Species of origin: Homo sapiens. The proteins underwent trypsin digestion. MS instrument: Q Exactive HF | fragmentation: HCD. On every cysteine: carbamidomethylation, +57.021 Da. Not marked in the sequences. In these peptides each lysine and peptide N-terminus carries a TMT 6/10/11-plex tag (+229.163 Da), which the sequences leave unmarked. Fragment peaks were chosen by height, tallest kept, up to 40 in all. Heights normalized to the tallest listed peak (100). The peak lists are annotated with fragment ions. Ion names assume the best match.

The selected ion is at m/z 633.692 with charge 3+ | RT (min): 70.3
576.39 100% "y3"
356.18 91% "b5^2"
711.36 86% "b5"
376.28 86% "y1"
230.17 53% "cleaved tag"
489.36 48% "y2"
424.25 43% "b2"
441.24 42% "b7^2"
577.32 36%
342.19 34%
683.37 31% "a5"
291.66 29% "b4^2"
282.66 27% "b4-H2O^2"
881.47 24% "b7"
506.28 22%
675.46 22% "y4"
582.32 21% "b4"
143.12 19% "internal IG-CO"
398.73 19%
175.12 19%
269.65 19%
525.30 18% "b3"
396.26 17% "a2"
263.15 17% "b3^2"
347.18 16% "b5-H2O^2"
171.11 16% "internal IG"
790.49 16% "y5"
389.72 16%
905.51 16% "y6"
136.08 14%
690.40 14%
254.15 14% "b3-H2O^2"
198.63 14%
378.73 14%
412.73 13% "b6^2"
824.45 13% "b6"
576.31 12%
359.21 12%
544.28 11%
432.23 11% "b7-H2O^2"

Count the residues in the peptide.
The peptide is 14 residues long.

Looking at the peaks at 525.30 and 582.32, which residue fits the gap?
Difference 57.02, in line with glycine (G) (residue mass 57.02).

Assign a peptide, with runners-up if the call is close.
GHTGEIGLDDVSLK (prob. 0.99)

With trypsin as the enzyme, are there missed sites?
There are none.

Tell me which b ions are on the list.
b2, b3, b4, b5, b6 and b7.